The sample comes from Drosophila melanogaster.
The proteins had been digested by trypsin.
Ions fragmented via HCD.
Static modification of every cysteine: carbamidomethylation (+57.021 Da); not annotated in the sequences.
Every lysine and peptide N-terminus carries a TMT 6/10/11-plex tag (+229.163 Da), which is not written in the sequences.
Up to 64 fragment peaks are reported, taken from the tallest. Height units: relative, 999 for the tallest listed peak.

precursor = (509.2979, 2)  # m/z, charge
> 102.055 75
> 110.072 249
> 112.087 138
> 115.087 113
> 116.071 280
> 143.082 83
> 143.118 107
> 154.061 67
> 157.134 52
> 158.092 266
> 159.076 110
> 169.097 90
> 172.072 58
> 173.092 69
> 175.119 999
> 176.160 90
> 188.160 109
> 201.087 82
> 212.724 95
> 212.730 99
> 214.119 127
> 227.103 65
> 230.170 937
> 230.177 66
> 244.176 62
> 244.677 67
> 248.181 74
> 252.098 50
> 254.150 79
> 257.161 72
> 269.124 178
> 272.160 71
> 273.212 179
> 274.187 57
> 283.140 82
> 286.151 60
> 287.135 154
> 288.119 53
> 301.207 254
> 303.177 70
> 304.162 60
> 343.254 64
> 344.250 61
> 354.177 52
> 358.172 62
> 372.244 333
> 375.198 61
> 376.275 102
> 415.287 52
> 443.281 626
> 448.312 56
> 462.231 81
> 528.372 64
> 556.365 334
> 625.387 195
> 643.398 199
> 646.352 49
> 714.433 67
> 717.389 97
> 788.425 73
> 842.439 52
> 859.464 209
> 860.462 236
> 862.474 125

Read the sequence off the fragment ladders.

Precursor record: m/z 509.2979 | charge 2+ | neutral mass 1016.581 Da.

y ladder, read from the C-terminal end, beginning with water plus a proton (19.018):
y1 175.119: +156.101 = R
y2 304.162: +129.043 = E
y3 375.198: +71.036 = A
y4 462.231: +87.033 = S
y6 646.352: +184.121 = a gap that could be A + L/I
y7 717.389: +71.037 = A
From the final y ion to the full peptide (MH+): 300.20 = A with the terminal +229.16

b series, reading in from the N-terminus, initial value a proton (1.007):
b1 301.207: +300.200 = A with the terminal +229.16
b2 372.244: +71.037 = A
b3 443.281: +71.037 = A
b4 556.365: +113.084 = L/I
b5 643.398: +87.033 = S
b6 714.433: +71.035 = A
Last b ion to MH+ minus water: 285.14 = a gap that could be E + R, or V + W

Sequence matched: AAALSAER (theoretical mass 1016.582 Da). The ladders do not distinguish L from I.

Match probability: 99%
Peak labels: 102.055 is imm(E), 112.087 is imm(R-NH3), 115.087 is int(AA-CO), 143.082 is int(AA), 158.092 is y1-NH3, 159.076 is int(SA), 173.092 is int(AE-CO), 175.119 is y1, 201.087 is int(AE), 230.170 is whole tag, 254.150 is int(ALS-H2O), 272.160 is int(ALS), 273.212 is a1, 286.151 is y2-H2O, 287.135 is y2-NH3, 288.119 is int(SAE), 301.207 is b1, 304.162 is y2, 344.250 is a2, 358.172 is y3-NH3, 372.244 is b2, 375.198 is y3, 415.287 is a3, 443.281 is b3, 462.231 is y4, 528.372 is a4, 556.365 is b4, 625.387 is b5-H2O, 643.398 is b5, 646.352 is y6, 714.433 is b6, 717.389 is y7